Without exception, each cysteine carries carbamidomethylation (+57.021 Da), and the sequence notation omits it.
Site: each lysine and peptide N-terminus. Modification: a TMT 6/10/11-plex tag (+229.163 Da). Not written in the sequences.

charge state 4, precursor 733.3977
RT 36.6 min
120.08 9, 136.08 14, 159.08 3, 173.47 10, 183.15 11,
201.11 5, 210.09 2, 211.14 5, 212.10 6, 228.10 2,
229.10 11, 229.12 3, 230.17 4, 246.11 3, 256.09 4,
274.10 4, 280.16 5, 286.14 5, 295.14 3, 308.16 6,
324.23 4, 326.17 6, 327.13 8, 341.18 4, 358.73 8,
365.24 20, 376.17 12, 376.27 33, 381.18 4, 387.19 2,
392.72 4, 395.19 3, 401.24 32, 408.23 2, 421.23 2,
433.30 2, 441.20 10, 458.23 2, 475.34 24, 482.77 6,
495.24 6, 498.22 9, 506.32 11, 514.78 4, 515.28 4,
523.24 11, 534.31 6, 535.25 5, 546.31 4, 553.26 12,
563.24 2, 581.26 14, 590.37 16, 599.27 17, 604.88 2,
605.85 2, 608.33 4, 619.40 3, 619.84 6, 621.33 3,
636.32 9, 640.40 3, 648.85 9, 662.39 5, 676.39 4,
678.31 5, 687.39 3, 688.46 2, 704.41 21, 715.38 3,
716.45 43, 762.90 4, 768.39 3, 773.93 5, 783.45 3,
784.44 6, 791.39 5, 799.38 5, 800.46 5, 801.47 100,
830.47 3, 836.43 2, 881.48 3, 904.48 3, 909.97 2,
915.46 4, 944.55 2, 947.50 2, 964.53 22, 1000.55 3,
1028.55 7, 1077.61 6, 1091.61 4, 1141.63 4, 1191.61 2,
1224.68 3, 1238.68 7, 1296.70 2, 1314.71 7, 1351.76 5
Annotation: 376.27 = y1; 475.34 = y2; 590.37 = y3; 704.41 = y4; 801.47 = y5; 401.24 = y5²⁺; 964.53 = y6; 482.77 = y6²⁺; 1077.61 = y7; 1224.68 = y8; 687.39 = b4; 783.45 = y5-H2O; 784.44 = y5-NH3; 392.72 = y5-NH3²⁺; 947.50 = y6-NH3; 1314.71 = b10-NH3; 256.09 = internal-DGT-H2O; 274.10 = internal-DGT; 286.14 = internal-LDG; 324.23 = internal-PIL; 327.13 = internal-PND; 376.17 = internal-PMF; 387.19 = internal-TLDG; 408.23 = internal-FFL; 523.24 = internal-PMFF; 636.32 = internal-PMFFL; 715.38 = internal-PILYPM; 799.38 = internal-PMFFLY; 120.08 = F immonium; 136.08 = Y immonium; 230.17 = cleaved tag
Top hit: QTLDGTPILYPMFFLYPNDVK
Assignment confidence: 0.90
PTMs: only the fixed ones
Elemental formula: C134[13C]8H214N26[15N]2O36S
Error: -3.0 ppm
Explained intensity: 49%
Backbone bonds with an ion: 9 of 20
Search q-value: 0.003
Source protein: Probable alpha/beta-glucosidase agdC (CTHT_0050770, G0SD45)
Taxon: Chaetomium thermophilum
Precursor neutral mass: 2929.562 Da
Stretches of unproven order: Q1-D4, G5-F13

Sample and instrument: The material is from Thermochaetoides thermophila. Sample details: strain: CGMCC 3.17990; material: mycelium; medium: CCM medium; time: 3 days growth; temperature: 30, 50 and 55 °C mixed in one TMT set; fraction: 4. Protein cleavage by trypsin. Fragmentation by HCD; spectra measured on Q Exactive Plus.